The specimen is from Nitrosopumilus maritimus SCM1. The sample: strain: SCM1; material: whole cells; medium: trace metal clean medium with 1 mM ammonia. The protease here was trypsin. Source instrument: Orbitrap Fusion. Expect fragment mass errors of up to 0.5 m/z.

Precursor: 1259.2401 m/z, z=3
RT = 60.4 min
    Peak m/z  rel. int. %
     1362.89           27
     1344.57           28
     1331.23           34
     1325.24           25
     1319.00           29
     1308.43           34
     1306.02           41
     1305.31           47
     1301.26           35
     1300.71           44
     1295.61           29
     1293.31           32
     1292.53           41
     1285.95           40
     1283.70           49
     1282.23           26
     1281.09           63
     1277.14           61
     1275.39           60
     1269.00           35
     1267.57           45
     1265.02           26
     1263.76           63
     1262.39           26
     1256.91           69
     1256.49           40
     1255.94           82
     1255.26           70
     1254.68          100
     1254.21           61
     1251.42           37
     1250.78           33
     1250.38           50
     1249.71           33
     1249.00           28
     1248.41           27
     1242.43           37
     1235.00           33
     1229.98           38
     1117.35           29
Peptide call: EIGNEDSTAAMTC[Carbamidomethyl]DLVDESQTLQVVNQIMDTYGK (confidence 0.60); else other (confidence 0.40)
Observed mass: 3774.698 Da
Fragment annotation:
1255.26: b23(2+)
1267.57: y11
1295.61: b24-H2O(2+)